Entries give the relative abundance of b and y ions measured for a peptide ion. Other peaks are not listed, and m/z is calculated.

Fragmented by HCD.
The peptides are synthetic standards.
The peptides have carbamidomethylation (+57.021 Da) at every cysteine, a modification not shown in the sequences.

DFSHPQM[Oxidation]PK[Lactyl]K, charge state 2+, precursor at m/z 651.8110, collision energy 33
```text
147.1128	17 "y1"
263.1026	14 "b2"
347.2289	11 "y2"
350.1347	4 "b3"
408.7178	6 "y6++"
430.1738	2 "b7++"
444.2816	64 "y3"
477.2473	17 "y7++"
487.1936	39 "b4"
520.7633	9 "y8++"
578.7582	1 "b9++"
584.2463	1 "b5"
591.3171	10 "y4"
594.2975	7 "y9++"
712.3049	16 "b6"
719.3756	4 "y5"
816.4284	100 "y6"
859.3403	20 "b7"
953.4873	4 "y7"
956.3931	2 "b8"
1040.5193	6 "y8"
1156.5092	5 "b9"
```

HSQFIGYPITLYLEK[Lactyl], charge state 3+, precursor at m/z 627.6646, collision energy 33
```text
110.0706	26 "y1++"
225.0982	12 "b2"
307.1583	3 "b5++"
335.6690	6 "b6++"
348.1765	25 "y2"
353.1568	16 "b3"
461.2606	18 "y3"
500.2252	48 "b4"
524.7999	21 "y8++"
613.3093	18 "b5"
624.3239	35 "y4"
670.3307	100 "b6"
737.4080	18 "y5"
833.3940	71 "b7"
838.4557	97 "y6"
951.5397	28 "y7"
1043.5309	2 "b9"
1048.5925	57 "y8"
1268.6772	5 "y10"
```

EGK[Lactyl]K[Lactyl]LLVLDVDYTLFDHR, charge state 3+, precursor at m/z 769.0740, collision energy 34
```text
175.1190	57 "y1"
312.1779	100 "y2"
387.1874	20 "b3"
407.2395	13 "b6++"
427.2048	8 "y3"
476.2378	7 "y7++"
513.3157	12 "b8++"
574.2732	22 "y4"
587.3035	9 "b4"
687.3573	28 "y5"
697.3409	8 "y11++"
700.3876	10 "b5"
788.4050	38 "y6"
813.4716	65 "b6"
912.5400	7 "b7"
951.4683	38 "y7"
1066.4952	40 "y8"
1165.5636	20 "y9"
1280.5906	28 "y10"
1354.7465	8 "b11"
1393.6747	25 "y11"
1492.7430	8 "y12"
```